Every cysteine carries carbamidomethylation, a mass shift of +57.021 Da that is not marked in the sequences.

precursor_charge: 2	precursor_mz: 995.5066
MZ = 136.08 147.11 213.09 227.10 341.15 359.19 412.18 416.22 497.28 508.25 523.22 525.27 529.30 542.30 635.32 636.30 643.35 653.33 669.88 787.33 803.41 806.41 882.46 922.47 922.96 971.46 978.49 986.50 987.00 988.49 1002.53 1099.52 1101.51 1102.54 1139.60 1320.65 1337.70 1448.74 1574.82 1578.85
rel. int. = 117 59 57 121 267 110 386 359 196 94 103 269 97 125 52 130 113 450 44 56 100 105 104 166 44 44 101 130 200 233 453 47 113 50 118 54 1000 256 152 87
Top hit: PENALQPTHPVYNIGPDK (0.99)
Modified residues: none; Molecular formula: C89H136N24O28; Theoretical neutral mass: 1988.9956 Da; Share of listed intensity explained: 85%; Cleavages seen: 13 of 17; From protein: Protein farnesyltransferase subunit beta (FNTB, P49356); Residues the ladder does not order: P1-E2, P7-T8, P10-V11, P16-D17
Fragment ions: immonium Y (136.08), y_1 (147.11), int PD (213.09), b_2 (227.10), b_3 (341.15), y_3 (359.19), b_4 (412.18), y_4 (416.22), a_5 (497.28), b_5-NH3 (508.25), b_5 (525.27), y_5 (529.30), b_6-H2O (635.32), b_6-NH3 (636.30), y_6 (643.35), b_6 (653.33), y_7 (806.41), y_16++ (882.46), b_9-NH3 (971.46), parent-H2O++ (986.50), parent-NH3++ (987.00), b_9 (988.49), y_9 (1002.53), y_10 (1139.60), y_12 (1337.70), y_13-NH3 (1448.74), b_14 (1574.82), y_14 (1578.85)

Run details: Species of origin: Homo sapiens. Fragmentation technique: HCD.